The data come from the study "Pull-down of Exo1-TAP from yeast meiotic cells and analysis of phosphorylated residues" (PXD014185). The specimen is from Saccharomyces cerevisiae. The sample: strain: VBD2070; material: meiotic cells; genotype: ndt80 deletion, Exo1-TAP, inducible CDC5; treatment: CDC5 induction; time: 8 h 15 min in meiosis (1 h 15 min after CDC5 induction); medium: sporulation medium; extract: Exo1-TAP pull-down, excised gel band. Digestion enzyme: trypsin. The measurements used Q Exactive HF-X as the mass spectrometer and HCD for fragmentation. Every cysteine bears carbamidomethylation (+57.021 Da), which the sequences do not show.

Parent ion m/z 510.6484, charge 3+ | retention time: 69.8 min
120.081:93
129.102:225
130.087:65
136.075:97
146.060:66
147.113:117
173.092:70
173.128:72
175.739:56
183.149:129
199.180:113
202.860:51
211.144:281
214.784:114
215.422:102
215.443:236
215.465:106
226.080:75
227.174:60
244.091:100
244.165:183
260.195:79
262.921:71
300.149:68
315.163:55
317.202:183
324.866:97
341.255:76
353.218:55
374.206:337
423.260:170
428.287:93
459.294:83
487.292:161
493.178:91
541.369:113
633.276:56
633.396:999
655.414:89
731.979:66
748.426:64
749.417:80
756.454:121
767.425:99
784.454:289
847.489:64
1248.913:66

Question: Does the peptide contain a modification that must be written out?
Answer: No reportable modification.

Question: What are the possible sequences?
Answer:
1. KIVSLNEIPLYLK: very strong, 99%

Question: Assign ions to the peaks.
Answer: y1-H2O at 129.10; y1-NH3 at 130.09; imm Y at 136.08; y1 at 147.11; int IP-CO at 183.15; int IP at 211.14; int NE-H2O at 226.08; int NE at 244.09; y2 at 260.20; y5 2+ at 317.20; b3 at 341.26; int PLY at 374.21; y3 at 423.26; b4 at 428.29; int IPLY at 487.29; b5 at 541.37; y5 at 633.40; b6 at 655.41; b7-NH3 at 767.43; b7 at 784.45